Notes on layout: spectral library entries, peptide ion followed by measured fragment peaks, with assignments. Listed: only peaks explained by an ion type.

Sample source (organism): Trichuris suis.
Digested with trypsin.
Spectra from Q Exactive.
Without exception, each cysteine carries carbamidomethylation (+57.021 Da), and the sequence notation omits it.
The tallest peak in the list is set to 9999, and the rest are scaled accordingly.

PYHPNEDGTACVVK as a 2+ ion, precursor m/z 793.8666
110.072 9999 = imm H
129.103 2043 = y1-H2O+
130.086 1326 = y1-NH3+
133.043 1009 = imm C(cam)
136.076 218 = imm Y
147.113 2184 = y1+
184.109 165 = internal-PN-CO
212.103 614 = internal-PN
228.171 242 = y2-H2O+
232.113 161 = internal-CV-CO
233.129 576 = a2+
235.119 941 = internal-HP
246.181 1637 = y2+
260.106 262 = internal-CV
261.124 249 = b2+
273.135 278 = internal-YH-CO
301.129 925 = internal-YH
341.145 473 = internal-PNE
345.249 414 = y3+
370.189 298 = a3+
380.172 319 = b3-H2O+
398.182 4228 = b3+
456.172 713 = internal-PNED
497.209 218 = b9-H2O++
505.281 727 = y4+
532.722 284 = b10-H2O++
541.732 191 = b10++
595.282 751 = y11++
621.752 170 = b11++
654.805 1376 = y12-H2O++
663.809 1052 = y12++
734.387 1388 = y7+
738.320 197 = b6+
849.421 579 = y8+
853.350 355 = b7+
978.458 572 = y9+
993.411 187 = b9-H2O+
1064.443 280 = b10-H2O+
1082.450 796 = b10+
1092.502 853 = y10+
1171.550 312 = y11-H2O+
1172.532 340 = y11-NH3+
1189.554 5414 = y11+
1242.483 696 = b11+
1313.558 191 = a12+
1341.551 464 = b12+
1440.618 164 = b13+
Probability: 99%